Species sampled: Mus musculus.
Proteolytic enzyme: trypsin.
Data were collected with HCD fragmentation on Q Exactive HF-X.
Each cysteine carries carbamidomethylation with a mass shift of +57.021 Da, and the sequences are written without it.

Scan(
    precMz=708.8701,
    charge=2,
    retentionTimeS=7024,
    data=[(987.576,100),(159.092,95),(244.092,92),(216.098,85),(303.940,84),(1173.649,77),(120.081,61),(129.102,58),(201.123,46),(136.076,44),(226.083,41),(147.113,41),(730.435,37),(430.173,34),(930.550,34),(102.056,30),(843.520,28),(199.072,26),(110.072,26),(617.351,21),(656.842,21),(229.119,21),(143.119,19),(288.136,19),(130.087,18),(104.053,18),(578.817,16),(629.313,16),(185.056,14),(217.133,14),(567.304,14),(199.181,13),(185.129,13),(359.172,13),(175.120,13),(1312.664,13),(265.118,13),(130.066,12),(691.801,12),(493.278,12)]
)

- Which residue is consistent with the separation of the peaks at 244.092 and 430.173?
  The spacing of 186.081 matches tryptophan (W), whose residue mass is 186.079.

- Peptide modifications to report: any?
  No.

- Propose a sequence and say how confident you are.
  NEWGSLLEELVK 99%

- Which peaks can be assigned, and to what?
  {"987.576": "y9+", "159.092": "Imm-W", "244.092": "b2+", "216.098": "a2+", "1173.649": "y10+", "129.102": "y1-H2O+", "201.123": "int. SL", "226.083": "b2-H2O+", "147.113": "y1+", "730.435": "y6+", "430.173": "b3+", "930.550": "y8+", "102.056": "Imm-E", "843.520": "y7+", "617.351": "y5+", "130.087": "y1-NH3+", "578.817": "y10-NH3++"}